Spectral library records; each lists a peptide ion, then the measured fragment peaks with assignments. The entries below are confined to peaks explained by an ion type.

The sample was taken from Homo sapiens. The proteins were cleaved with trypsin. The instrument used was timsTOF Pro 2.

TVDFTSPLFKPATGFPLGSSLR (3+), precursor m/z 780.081
> [316.145, 32] (b3)
> [546.253, 35] (b5-H2O)
> [564.254, 46] (b5)
> [633.277, 50] (b6-H2O)
> [651.299, 82] (b6)
> [729.420, 327] (y7)
> [739.408, 68] (y14^2)
> [853.935, 30] (b16^2)
> [861.427, 32] (b8)
> [990.495, 34] (b9-H2O)
> [1034.556, 48] (y10)
> [1069.560, 146] (y20^2)
> [1202.662, 121] (y12)
> [1609.822, 116] (b15)
> [1687.944, 835] (y16)
> [1774.987, 239] (y17)
> [1876.024, 297] (y18)
> [2023.118, 202] (y19)
> [2138.112, 999] (y20)
> [2237.182, 29] (y21)
Reliability: 0.99

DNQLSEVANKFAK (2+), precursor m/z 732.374
> [341.116, 62] (b3-NH3)
> [358.136, 82] (b3)
> [471.220, 40] (b4)
> [558.249, 21] (b5)
> [615.293, 23] (b11-NH3^2)
> [617.836, 66] (y11^2)
> [669.273, 28] (b6-H2O)
> [678.389, 176] (y6)
> [687.282, 24] (b6)
> [777.457, 80] (y7)
> [786.355, 42] (b7)
> [889.480, 44] (y8-NH3)
> [906.502, 202] (y8)
> [976.492, 36] (y9-NH3)
> [993.529, 644] (y9)
> [1089.588, 27] (y10-NH3)
> [1106.608, 110] (y10)
> [1216.652, 112] (y11-H2O)
> [1463.745, 999] (precursor)
Reliability: 0.99